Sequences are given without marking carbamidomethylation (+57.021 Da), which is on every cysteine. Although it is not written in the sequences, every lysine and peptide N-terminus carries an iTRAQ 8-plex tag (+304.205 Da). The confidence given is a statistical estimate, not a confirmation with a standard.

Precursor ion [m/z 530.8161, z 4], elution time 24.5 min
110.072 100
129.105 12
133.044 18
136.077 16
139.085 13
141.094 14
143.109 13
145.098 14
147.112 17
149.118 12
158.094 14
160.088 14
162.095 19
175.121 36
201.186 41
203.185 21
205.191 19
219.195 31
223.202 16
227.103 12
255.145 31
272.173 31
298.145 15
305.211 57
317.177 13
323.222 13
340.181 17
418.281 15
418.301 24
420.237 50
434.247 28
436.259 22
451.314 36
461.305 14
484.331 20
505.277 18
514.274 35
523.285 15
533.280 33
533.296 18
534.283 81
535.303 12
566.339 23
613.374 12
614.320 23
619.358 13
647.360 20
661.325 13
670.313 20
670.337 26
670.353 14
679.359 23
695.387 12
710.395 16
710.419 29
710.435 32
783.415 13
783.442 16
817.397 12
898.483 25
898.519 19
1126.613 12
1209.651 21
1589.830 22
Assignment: ETSGLSVKPEIVPR
Estimated confidence: secure, 99%
Modified residues: only the fixed ones
Molecular formula: C80[13C]14H162N24[15N]2O28
Cleavages seen: 8 of 13
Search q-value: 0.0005
Protein's organism: Felis catus
Observed mass: 2119.235 Da
Order not shown by the fragments: S3-G4, L5-K8, I11-V12
Fragment ions:
mz,ion
175.121,y(1)
272.173,y(2)
484.331,y(4)
613.374,y(5)
710.419,y(6)
434.247,b(1)
535.303,b(2)
679.359,b(4)
158.094,y(1)-NH3
255.145,y(2)-NH3

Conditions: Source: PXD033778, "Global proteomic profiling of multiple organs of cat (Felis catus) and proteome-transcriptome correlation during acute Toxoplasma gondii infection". The sample analysed here came from Felis catus. Sample details: time: 7 days post-infection. The peptides result from digestion with trypsin. Acquisition was done on TripleTOF 5600.